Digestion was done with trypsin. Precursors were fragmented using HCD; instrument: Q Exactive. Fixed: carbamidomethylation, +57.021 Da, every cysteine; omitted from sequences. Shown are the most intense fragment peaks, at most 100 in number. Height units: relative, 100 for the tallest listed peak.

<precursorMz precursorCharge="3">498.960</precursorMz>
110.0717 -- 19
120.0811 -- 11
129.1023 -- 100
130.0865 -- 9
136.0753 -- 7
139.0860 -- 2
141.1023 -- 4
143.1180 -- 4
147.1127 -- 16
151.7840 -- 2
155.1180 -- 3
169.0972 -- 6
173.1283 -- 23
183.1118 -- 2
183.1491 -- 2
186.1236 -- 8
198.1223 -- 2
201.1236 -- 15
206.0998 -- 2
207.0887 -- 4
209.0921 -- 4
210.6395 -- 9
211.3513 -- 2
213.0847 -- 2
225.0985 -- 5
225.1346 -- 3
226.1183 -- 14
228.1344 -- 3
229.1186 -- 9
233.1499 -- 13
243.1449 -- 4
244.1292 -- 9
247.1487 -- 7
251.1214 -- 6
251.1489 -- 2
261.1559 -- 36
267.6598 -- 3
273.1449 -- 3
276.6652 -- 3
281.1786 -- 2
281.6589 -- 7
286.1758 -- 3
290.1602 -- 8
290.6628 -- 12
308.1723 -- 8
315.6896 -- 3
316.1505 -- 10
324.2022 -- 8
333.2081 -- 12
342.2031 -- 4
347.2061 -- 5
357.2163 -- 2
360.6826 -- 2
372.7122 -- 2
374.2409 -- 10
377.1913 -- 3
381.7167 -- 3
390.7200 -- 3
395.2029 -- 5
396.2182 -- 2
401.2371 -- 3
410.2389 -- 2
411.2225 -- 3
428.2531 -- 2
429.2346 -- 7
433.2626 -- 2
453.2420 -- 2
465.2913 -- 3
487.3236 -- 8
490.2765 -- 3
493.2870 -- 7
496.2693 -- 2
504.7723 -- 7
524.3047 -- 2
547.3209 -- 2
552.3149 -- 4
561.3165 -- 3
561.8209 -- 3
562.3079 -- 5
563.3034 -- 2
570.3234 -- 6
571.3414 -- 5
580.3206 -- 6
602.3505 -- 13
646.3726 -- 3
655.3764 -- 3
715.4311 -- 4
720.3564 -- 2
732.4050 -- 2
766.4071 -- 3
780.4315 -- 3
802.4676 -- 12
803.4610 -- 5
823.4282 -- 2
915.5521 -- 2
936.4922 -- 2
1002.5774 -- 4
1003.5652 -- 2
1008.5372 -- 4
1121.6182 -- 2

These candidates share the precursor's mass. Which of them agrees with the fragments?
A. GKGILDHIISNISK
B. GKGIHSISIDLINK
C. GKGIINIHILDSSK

Result: B, GKGIHSISIDLINK. Matching the b and y ions to the spectrum gives 5 for A, 24 for B and 5 for C.

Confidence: very strong, 99%
Matched peaks: y1-H2O (129.1023); y2 (261.1559); SI-CO internal (173.1283); Imm-H (110.0717); y1 (147.1127); SI internal (201.1236); b3-NH3 (226.1183); y5 (602.3505); y7 (802.4676); b6++ (290.6628); y3 (374.2409); SID internal (316.1505); y2-NH3 (244.1292); ID internal (229.1186); y1-NH3 (130.0865); b2 (186.1236); y4 (487.3236); GIH internal (308.1723); ISID internal (429.2346); b5++ (247.1487); b5 (493.2870); b10++ (504.7723); b6-H2O++ (281.6589); b6 (580.3206); y10++ (570.3234); b2-NH3 (169.0972); b7++ (347.2061); b6-H2O (562.3079); HS internal (225.0985); GIHS internal (395.2029); b3 (243.1449); b11-H2O++ (552.3149); b10 (1008.5372); y9 (1002.5774); y6 (715.4311); IDL internal (342.2031); HS-H2O internal (207.0887); b8++ (390.7200); a5 (465.2913); SISI internal (401.2371); b11++ iso1 (561.8209); b8-H2O++ (381.7167); b3-H2O (225.1346); b11++ (561.3165); IN internal (228.1344); y12++ (655.3764); y12-H2O++ (646.3726); b8 (780.4315); b11 (1121.6182); y8 (915.5521); y3-NH3 (357.2163); IH internal (251.1489); SI-H2O internal (183.1118); b10-NH3++ (496.2693)